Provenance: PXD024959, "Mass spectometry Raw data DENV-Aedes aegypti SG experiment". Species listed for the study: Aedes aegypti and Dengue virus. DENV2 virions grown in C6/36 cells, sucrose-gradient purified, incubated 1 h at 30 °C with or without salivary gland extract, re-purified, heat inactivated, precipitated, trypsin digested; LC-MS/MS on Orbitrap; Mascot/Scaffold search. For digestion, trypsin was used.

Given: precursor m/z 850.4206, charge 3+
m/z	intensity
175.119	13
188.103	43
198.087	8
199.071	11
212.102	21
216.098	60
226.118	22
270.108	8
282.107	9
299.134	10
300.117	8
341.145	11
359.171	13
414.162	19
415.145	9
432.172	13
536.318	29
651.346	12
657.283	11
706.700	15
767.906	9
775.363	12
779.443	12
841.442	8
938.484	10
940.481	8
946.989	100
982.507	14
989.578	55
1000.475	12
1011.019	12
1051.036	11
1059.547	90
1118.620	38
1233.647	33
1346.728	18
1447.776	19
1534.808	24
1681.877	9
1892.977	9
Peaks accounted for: y1 = 175.119, y4 = 536.318, y5 = 651.346, y6 = 779.443, y8 = 989.578, y9 = 1118.620, y10 = 1233.647, y11 = 1346.728, y12 = 1447.776, y13 = 1534.808, y13^2 = 767.906, y14 = 1681.877, y14^2 = 841.442, y16 = 1892.977, y16^2 = 946.989, y17^2 = 982.507, y18^2 = 1011.019, y19^2 = 1059.547, b2 = 216.098, b4 = 432.172, b7 = 657.283, y16-17^2 = 938.484, y19-17^2 = 1051.036, b2-18 = 198.087, b2-17 = 199.071, b3-18 = 299.134, b3-17 = 300.117, b4-18 = 414.162, b4-17 = 415.145, a2 = 188.103, int. PN = 212.102, int. PGA = 226.118, int. DPG = 270.108, int. DPGA = 341.145, int. PNF = 359.171
Proposed peptide: NTTDPGAPNFSTLDEPIKDTFLR
Chance of being right: 99%
Modifications: none
Chemical formula: C112H173N29O39
Theoretical neutral mass: 2548.2445 Da
Mass error: -1.8 ppm
Cleavages seen: 16 of 22
Measured neutral mass: 2548.240 Da